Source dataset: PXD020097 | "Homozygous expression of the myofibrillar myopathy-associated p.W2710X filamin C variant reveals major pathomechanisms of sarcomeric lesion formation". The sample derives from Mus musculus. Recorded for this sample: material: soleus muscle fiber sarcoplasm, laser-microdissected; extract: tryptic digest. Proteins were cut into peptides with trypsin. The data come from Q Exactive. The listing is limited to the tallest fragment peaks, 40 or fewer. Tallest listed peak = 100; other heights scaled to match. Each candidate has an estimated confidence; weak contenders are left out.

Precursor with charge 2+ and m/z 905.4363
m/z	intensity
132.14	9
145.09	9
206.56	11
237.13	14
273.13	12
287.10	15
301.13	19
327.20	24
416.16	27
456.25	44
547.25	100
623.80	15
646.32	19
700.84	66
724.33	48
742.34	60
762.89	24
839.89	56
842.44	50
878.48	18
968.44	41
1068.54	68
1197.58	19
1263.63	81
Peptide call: [Carbamidomethyl]-GGDPTKEPEPVVHYDI 0.70; else other 0.30
Precursor neutral mass: 1808.858 Da
Peak assignments:
- 547.25: y4
- 646.32: y5
- 842.44: y7
- 1068.54: y9
- 1197.58: y10
- 287.10: b3
- 742.34: b7
- 968.44: b9
- 1263.63: b12
- 700.84: b13^2+
- 839.89: b15^2+
- 724.33: b7-H2O
- 623.80: b12-NH3^2+
- 237.13: internal-VH
- 273.13: internal-HY-CO
- 301.13: internal-HY
- 327.20: internal-PTK
- 416.16: internal-HYD
- 456.25: internal-PTKE